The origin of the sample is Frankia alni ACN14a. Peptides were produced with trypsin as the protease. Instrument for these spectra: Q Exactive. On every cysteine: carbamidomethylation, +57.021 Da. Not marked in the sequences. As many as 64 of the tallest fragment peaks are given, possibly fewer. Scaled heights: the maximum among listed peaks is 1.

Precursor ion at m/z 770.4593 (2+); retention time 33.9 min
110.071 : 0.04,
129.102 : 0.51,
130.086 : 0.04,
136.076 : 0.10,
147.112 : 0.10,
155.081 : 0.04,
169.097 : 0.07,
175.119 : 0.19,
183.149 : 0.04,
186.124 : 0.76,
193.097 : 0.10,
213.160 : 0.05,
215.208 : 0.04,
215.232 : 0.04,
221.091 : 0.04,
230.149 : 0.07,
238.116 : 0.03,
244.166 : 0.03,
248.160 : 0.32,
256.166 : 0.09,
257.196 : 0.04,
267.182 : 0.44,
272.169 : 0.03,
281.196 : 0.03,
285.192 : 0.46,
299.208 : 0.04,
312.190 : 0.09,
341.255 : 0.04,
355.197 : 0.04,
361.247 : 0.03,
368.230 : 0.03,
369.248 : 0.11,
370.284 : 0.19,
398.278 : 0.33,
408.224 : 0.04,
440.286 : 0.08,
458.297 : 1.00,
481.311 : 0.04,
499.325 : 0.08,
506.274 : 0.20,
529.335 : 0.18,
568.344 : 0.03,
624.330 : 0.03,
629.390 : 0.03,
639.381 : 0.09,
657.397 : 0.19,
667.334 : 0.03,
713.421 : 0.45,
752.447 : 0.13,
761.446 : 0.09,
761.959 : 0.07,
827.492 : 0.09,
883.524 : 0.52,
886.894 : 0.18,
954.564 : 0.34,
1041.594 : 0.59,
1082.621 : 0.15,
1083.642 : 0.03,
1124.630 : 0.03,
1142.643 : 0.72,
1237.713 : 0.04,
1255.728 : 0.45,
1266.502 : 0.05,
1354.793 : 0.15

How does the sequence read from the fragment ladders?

The precursor's neutral mass is 1538.904 Da, given m/z 770.4593 and charge 2+.

Start at 19.018 (water plus a proton) and follow the y series from the C-terminus:
y1 147.112: +128.094 = K
y2 248.160: +101.048 = T
y3 361.247: +113.087 = L/I
y4 458.297: +97.050 = P
y5 529.335: +71.038 = A
y7 713.421: +184.086 = a gap that could be P + S
y9 883.524: +170.103 = a gap that could be A + V, or G + L/I
y10 954.564: +71.040 = A
y11 1041.594: +87.030 = S
y12 1142.643: +101.049 = T
y13 1255.728: +113.085 = L/I
y14 1354.793: +99.065 = V
How far from the last y ion to MH+? 185.12 = a gap that could be G + K

b series | from N-terminus | start H+ (1.007):
b2 186.124: +185.117 = a gap that could be G + K
b3 285.192: +99.068 = V
b4 398.278: +113.086 = L/I
b5 499.325: +101.047 = T
b7 657.397: +158.072 = a gap that could be A + S, or G + T
b9 827.492: +170.095 = a gap that could be A + V, or G + L/I
b ion 1082.621: +255.129 = residues left unassigned

That gives (185.117 Da)VLTSA(170.095 Da)(184.086 Da)APLTK; these steps do not settle the rest. Mass does not tell L from I, so L stands for either.

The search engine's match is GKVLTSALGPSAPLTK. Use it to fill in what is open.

GK accounts for the 185.117 gap (calc. 185.116).
LG accounts for the 170.095 gap (calc. 170.106).
PS accounts for the 184.086 gap (calc. 184.085).
Calculated mass 1538.903 Da; observed 1538.904 Da.

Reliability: almost certain
Matched peaks:
147.112: y1
248.160: y2
361.247: y3
458.297: y4
529.335: y5
713.421: y7
883.524: y9
954.564: y10
1041.594: y11
1142.643: y12
1255.728: y13
1354.793: y14
186.124: b2
285.192: b3
398.278: b4
499.325: b5
657.397: b7
827.492: b9
1082.621: b12
129.102: y1-H2O
130.086: y1-NH3
230.149: y2-H2O
440.286: y4-H2O
1124.630: y12-H2O
1237.713: y13-H2O
169.097: b2-NH3
267.182: b3-H2O
481.311: b5-H2O
568.344: b6-H2O
639.381: b7-H2O
257.196: a3
370.284: a4
761.446: precursor-H2O++
155.081: internal GP
213.160: internal VL
312.190: internal PLT
341.255: internal KVL
355.197: internal LGPS